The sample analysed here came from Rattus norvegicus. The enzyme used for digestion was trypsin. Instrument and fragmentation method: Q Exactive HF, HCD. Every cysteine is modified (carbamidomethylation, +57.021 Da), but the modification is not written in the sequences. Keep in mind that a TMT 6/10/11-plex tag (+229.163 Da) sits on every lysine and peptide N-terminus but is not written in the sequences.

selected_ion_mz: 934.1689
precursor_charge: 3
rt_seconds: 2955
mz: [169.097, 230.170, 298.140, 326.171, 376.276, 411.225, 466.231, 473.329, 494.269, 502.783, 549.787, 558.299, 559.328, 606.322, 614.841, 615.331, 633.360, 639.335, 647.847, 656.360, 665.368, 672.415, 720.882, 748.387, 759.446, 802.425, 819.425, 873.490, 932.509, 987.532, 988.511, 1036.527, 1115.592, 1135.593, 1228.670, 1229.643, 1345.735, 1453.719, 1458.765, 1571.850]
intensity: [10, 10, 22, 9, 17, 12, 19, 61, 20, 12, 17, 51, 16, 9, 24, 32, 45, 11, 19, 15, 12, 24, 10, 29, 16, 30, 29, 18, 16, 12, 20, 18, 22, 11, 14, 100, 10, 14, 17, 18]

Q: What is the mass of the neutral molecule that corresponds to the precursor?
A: The value is 2799.485 Da, the product of (m/z − 1.00728) and 3.

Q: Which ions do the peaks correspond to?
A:
internal-PA: 169.097
tag ion: 230.170
internal-PAE: 298.140
y1+: 376.276
internal-EIPA: 411.225
y2+: 473.329
b3+: 559.328
y9-H2O++: 606.322
y3+: 633.360
b4+: 672.415
y4+: 748.387
b5+: 759.446
y5+: 819.425
b6+: 873.490
y6+: 932.509
b7+: 987.532
b8+: 1115.592
b9+: 1228.670
y9+: 1229.643
b11+: 1458.765
b12+: 1571.850

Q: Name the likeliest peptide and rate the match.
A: TLDLSNNQLTEIPAELADCPK
ID confidence: 99%